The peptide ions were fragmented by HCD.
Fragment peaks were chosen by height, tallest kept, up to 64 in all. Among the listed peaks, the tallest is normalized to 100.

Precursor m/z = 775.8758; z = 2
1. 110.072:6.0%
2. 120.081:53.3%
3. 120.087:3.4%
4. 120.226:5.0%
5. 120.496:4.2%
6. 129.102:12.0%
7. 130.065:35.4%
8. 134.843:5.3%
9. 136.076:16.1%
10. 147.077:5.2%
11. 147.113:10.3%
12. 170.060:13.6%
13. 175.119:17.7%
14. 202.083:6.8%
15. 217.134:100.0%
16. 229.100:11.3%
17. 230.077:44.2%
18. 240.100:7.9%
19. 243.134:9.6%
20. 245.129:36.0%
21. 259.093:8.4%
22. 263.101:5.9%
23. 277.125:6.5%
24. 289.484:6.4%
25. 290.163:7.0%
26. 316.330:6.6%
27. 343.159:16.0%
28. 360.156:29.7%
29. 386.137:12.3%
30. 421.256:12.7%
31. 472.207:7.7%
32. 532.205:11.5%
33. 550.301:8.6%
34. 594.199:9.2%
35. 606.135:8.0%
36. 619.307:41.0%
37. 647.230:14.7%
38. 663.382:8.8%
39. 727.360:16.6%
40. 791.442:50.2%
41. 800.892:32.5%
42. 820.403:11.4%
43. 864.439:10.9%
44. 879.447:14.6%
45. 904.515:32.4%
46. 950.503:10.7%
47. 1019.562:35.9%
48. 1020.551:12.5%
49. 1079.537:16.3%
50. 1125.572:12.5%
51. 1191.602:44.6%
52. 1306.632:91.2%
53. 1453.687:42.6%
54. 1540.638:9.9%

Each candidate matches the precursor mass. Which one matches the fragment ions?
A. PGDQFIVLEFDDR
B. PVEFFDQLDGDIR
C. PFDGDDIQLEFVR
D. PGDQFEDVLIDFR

Which one? C, PFDGDDIQLEFVR.

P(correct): 99%
Identified fragments: a2 (217.13), y11 (1306.63), imm F (120.08), y6 (791.44), y10 (1191.60), y12 (1453.69), b2 (245.13), y8 (1019.56), y7 (904.52), b3 (360.16), y1 (175.12), y12++ (727.36), b6 (647.23), y3 (421.26), b5 (532.21), internal LE (243.13), y5 (663.38), y4 (550.30), internal DDIQ (472.21), internal FD (263.10)